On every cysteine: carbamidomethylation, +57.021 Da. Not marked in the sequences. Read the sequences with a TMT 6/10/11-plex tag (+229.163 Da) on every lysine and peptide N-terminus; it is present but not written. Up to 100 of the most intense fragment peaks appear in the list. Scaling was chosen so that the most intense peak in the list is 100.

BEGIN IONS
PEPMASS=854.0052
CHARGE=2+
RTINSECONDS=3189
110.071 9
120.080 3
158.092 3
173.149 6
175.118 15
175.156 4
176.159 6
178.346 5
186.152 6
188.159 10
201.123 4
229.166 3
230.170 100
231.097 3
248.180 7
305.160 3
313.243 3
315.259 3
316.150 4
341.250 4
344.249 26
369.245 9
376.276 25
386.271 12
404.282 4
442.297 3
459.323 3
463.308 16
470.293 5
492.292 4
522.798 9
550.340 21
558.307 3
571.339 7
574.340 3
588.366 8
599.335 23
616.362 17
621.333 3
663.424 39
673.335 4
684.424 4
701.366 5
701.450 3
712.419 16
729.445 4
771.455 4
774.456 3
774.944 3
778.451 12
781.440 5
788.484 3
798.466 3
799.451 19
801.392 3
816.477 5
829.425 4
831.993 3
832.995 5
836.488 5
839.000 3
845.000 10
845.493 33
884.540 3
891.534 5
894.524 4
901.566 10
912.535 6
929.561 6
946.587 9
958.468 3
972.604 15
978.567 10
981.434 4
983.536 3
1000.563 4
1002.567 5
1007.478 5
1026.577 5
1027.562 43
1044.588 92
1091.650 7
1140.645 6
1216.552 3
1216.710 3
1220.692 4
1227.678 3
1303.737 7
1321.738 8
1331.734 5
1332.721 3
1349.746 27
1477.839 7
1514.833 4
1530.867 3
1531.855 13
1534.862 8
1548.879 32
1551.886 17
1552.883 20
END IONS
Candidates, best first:
* RTELSIDISSK	60%
* RTEISIDISSK	40%
Measured neutral mass: 1705.996 Da
Labelled peaks for the leading candidate: 201.12 = int LS; 230.17 = cleaved tag; 231.10 = int TE; 316.15 = int SID; 376.28 = y1; 386.27 = b1; 459.32 = a2; 463.31 = y2; 470.29 = b2-NH3; 522.80 = b7++; 550.34 = y3; 588.37 = a3; 599.34 = b3-NH3; 616.36 = b3; 663.42 = y4; 701.45 = a4; 712.42 = b4-NH3; 729.45 = b4; 778.45 = y5; 788.48 = a5; 798.47 = b5-H2O; 799.45 = b5-NH3; 816.48 = b5; 845.00 = prec-H2O++; 845.49 = prec-NH3++; 891.53 = y6; 901.57 = a6; 912.54 = b6-NH3; 929.56 = b6; 978.57 = y7; 1026.58 = b7-H2O; 1027.56 = b7-NH3; 1044.59 = b7; 1091.65 = y8; 1140.65 = b8-NH3; 1220.69 = y9; 1227.68 = b9-NH3; 1303.74 = y10-H2O; 1321.74 = y10; 1331.73 = b10

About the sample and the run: Organisms in this study: Homo sapiens and Mus musculus. Conditions of this sample: material: patient-derived xenograft tumor; clinical group: ER-positive breast cancer; fraction: 04. Digested with trypsin. Instrument: LTQ Orbitrap (fragmentation by HCD).